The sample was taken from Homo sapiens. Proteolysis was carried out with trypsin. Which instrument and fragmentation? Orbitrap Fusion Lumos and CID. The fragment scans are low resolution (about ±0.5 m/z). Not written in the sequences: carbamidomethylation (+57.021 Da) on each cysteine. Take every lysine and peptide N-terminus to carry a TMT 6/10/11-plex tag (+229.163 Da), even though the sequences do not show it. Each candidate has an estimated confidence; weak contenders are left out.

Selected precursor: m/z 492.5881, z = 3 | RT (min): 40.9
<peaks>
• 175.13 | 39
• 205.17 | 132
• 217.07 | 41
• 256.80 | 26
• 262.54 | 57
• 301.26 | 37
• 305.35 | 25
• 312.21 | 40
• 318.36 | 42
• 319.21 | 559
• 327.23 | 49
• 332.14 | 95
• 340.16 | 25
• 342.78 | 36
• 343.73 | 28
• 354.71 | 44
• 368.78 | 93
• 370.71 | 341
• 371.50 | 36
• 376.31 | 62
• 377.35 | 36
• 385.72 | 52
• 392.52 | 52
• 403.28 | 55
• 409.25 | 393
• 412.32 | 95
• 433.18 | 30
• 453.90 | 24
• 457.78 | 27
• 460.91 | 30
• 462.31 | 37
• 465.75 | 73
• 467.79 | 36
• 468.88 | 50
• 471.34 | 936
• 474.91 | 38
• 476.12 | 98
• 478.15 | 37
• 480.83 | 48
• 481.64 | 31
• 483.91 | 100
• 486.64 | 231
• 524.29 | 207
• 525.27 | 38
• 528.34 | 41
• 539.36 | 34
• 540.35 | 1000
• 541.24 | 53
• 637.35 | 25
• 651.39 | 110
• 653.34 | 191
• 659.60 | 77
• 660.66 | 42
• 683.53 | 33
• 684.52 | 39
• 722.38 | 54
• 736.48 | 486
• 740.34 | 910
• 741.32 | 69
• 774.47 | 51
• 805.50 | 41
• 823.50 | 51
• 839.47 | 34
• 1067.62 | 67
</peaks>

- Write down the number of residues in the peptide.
  The peptide is 10 residues long.

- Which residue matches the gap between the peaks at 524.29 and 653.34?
  The distance between the peaks is 129.05, which fits the residue mass of glutamate (E), 129.04.

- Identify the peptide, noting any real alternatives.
  FYPVSEDPHR 99%

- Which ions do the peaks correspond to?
  175.13	y1
205.17	y3(2+)
312.21	y2
327.23	y5(2+)
368.78	b4(2+)
370.71	y6(2+)
409.25	y3
412.32	b5(2+)
468.88	y8(2+)
486.64	precursor-H2O(3+)
524.29	y4
540.35	b2
637.35	b3
651.39	b9(2+)
653.34	y5
722.38	y6-H2O
736.48	b4
740.34	y6
741.32	y6 iso1
805.50	b5-H2O
823.50	b5
839.47	y7
1067.62	b7

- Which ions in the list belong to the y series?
  y1, y2, y3, y4, y5, y6, y7 and y8.